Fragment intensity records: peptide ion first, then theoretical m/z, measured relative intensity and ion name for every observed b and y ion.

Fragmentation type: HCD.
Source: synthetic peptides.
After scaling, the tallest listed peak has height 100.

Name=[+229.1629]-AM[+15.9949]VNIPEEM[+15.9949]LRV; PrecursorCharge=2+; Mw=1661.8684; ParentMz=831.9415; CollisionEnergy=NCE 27
[301.207,25.0] (b1)
[663.349,25.0] (y5)
[773.402,50.0] (b11^2)
[774.438,100.0] (b5)
[889.445,50.0] (y7)
$$$$

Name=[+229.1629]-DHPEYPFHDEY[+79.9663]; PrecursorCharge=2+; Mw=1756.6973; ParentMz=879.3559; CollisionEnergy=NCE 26
[345.197,60.0] (b1)
[482.256,59.0] (b2)
[484.737,10.0] (b6^2)
[506.117,19.0] (y3)
[626.801,60.0] (b8^2)
[643.176,59.0] (y4)
[684.315,100.0] (b9^2)
[708.351,33.0] (b4)
[748.836,90.0] (b10^2)
[871.415,85.0] (b5)
[887.297,76.0] (y6)
[1050.360,27.0] (y7)
[1115.536,31.0] (b7)
[1276.456,34.0] (y9)
[1413.515,17.0] (y10)
$$$$

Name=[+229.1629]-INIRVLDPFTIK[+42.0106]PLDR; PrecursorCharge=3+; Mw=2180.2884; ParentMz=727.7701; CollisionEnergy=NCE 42
[175.119,38.0] (y1)
[290.146,2.0] (y2)
[343.254,7.0] (b1)
[363.745,21.0] (b4^2)
[413.279,3.0] (b5^2)
[457.297,16.0] (b2)
[469.821,8.0] (b6^2)
[500.283,17.0] (y4)
[527.335,100.0] (b7^2)
[570.381,6.0] (b3)
[575.861,3.0] (b8^2)
[649.395,3.0] (b9^2)
[670.388,6.0] (y5)
[699.919,4.0] (b10^2)
[756.461,2.0] (b11^2)
[783.472,4.0] (y6)
[825.551,2.0] (b5)
[841.514,1.0] (b12^2)
[884.520,5.0] (y7)
[1031.588,2.0] (y8)
[1053.662,6.0] (b7)
[1128.641,32.0] (y9)
$$$$

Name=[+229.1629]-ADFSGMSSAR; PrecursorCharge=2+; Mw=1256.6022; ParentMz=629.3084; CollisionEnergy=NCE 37
[175.119,88.0] (y1)
[246.156,10.0] (y2)
[301.207,25.0] (b1)
[333.188,7.0] (y3)
[416.234,88.0] (b2)
[420.220,8.0] (y4)
[551.261,4.0] (y5)
[563.303,17.0] (b3)
[608.282,19.0] (y6)
[650.335,21.0] (b4)
[695.314,20.0] (y7)
[707.356,79.0] (b5)
[838.397,39.0] (b6)
[842.383,100.0] (y8)
[925.429,24.0] (b7)
[957.409,30.0] (y9)
[1012.461,18.0] (b8)
[1083.498,20.0] (b9)
$$$$